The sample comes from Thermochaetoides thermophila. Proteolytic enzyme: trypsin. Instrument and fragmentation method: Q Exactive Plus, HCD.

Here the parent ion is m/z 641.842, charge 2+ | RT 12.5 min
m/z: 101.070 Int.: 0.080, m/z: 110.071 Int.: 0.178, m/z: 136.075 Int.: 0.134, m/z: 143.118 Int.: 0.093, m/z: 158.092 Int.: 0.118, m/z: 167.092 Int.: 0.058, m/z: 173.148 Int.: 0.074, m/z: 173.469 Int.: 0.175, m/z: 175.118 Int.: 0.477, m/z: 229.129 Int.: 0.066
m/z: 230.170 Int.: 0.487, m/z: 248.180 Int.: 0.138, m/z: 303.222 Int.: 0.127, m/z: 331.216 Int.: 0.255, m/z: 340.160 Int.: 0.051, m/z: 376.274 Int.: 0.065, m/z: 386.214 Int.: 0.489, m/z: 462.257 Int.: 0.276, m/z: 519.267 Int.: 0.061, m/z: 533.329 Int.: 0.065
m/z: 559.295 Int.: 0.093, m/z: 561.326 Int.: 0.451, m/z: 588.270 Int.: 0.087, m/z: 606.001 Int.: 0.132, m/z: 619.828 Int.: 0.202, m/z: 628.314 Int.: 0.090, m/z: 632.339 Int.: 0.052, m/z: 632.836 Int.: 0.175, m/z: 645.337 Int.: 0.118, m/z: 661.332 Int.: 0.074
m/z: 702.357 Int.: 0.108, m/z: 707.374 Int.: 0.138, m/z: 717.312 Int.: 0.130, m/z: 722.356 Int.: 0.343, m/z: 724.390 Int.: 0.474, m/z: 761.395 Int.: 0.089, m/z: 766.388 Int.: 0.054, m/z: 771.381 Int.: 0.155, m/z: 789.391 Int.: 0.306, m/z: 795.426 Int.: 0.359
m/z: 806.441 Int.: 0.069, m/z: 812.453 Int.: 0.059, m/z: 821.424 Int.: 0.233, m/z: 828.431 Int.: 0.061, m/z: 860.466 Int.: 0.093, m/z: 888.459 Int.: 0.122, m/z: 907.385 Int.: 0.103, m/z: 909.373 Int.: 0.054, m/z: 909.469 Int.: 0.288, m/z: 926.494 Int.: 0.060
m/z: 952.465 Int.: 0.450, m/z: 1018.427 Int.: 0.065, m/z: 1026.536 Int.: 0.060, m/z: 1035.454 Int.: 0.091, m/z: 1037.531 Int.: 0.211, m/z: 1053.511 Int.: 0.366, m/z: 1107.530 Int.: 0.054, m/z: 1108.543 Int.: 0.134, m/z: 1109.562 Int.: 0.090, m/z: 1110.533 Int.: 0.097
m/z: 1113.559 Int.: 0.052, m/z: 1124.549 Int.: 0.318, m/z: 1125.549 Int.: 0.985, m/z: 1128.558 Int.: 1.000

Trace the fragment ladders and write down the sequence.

The precursor, m/z 641.842 with charge state 2+, has neutral mass 1281.669 Da.

The y ions, taken from the C-terminus, build up from water plus a proton (19.018):
y1 175.118: +156.100 = R
y(n) 559.295: +384.177 = a gap of unknown composition
y(n) 722.356: +163.061 = Y
y(n) 821.424: +99.068 = V
y(n) 952.465: +131.041 = M
Interval from the last y ion to the full peptide (MH+): 330.21 = T with the terminal +229.16

b ions read from the N-terminal end; the starting point is a proton (1.007):
b1 331.216: +330.209 = T with the terminal +229.16
b2 462.257: +131.041 = M
b3 561.326: +99.069 = V
b4 724.390: +163.064 = Y
b5 795.426: +71.036 = A
b6 909.469: +114.043 = N
b7 1037.531: +128.062 = Q
From the last b ion to the whole peptide (MH+, less water): 227.14 = a gap that fits A + R, or L/I + N, or Q + V (order open)

Between the cleavages of b 1037.531 and y 175.118, by the precursor mass: 71.04 = A

The peptide in the match is [TMT6plex]-TMVYANQAR, at 1281.670 Da by calculation.

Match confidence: very strong, 99%
Explained peaks: 101.070 = immonium Q | 136.075 = immonium Y | 158.092 = y1-17 | 175.118 = y1 | 229.129 = y2-17 | 230.170 = tag ion | 303.222 = a1 | 331.216 = b1 | 462.257 = b2 | 533.329 = a3 | 559.295 = y5 | 561.326 = b3 | 632.836 = p-18(2+) | 722.356 = y6 | 724.390 = b4 | 795.426 = b5 | 821.424 = y7 | 909.469 = b6 | 952.465 = y8 | 1037.531 = b7